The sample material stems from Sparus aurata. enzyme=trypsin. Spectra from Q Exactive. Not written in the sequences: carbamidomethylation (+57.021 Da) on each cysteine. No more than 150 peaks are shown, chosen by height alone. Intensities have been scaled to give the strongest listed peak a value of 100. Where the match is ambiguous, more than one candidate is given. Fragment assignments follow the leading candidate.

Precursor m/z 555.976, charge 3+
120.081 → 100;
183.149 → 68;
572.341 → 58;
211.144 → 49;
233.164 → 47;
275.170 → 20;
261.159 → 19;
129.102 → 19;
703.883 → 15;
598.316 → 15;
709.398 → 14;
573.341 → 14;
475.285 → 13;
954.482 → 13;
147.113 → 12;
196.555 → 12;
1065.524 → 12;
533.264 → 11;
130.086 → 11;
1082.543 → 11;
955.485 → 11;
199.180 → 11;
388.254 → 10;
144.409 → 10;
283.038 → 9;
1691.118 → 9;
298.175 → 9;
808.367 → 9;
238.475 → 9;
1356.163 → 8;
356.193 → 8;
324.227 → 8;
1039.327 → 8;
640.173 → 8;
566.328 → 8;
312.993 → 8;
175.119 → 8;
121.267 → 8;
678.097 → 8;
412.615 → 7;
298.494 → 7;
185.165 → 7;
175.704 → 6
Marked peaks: Imm-F = 120.081 | y1-H2O = 129.102 | y1-NH3 = 130.086 | y1 = 147.113 | internal PL-CO = 183.149 | internal PL = 211.144 | a2 = 233.164 | b2 = 261.159 | y3 = 275.170 | internal PSL = 298.175 | internal PLI = 324.227 | internal IQN = 356.193 | y4 = 388.254 | y5 = 475.285 | y10-NH3^2 = 533.264 | internal PLIQN = 566.328 | y6 = 572.341 | y6 13C = 573.341 | y11^2 = 598.316 | y7 = 709.398 | y9 = 954.482 | y9 13C = 955.485 | y10 = 1082.543
Call: LFPLIQNMHPSLAGK
Confidence: very strong
Intensity explained: 75%; Bonds covered: 10 of 14; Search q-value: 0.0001; Observed mass: 1664.906 Da; Residues the ladder does not order: L1-F2, P3-L4, N7-M8, A13-G14